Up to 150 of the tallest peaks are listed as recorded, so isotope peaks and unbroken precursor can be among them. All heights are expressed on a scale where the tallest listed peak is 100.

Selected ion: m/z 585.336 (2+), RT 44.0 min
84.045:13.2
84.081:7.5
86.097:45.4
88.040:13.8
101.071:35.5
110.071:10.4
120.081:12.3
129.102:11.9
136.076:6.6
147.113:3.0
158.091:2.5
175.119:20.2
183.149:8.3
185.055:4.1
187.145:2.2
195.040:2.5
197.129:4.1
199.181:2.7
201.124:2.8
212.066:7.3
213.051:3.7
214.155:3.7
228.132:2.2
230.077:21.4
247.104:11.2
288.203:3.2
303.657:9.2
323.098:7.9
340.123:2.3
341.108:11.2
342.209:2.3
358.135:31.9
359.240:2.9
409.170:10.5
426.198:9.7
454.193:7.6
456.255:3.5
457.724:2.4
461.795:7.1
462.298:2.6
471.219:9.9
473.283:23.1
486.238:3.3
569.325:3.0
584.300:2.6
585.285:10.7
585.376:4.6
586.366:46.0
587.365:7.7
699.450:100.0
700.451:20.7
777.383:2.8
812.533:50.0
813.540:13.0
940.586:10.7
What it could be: {"DNQILLNALR": "99%"}
Elemental formula: C50H88N16O16
Bonds covered: 7 of 9
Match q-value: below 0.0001
Ion assignments:
- y(1), 175.119
- y(2), 288.203
- y(3), 359.240
- y(4), 473.283
- y(6), 699.450
- y(7), 812.533
- y(8), 940.586
- b(2), 230.077
- b(3), 358.135
- b(4), 471.219
- y(1)-17, 158.091
- y(3)-17, 342.209
- y(4)-17, 456.255
- b(2)-18, 212.066
- b(2)-17, 213.051
- b(3)-18, 340.123
- b(3)-17, 341.108
- b(4)-17, 454.193
- a(1), 88.040
- int LN, 228.132
- immonium Q-17, 84.045
- immonium L/I, 86.097
- immonium Q, 101.071
- y(6) 13C, 700.451
- y(7) 13C, 813.540

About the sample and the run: organism=Burkholderia sp. H5.7(2011). Proteolysis was carried out with trypsin. These spectra were measured on Q Exactive.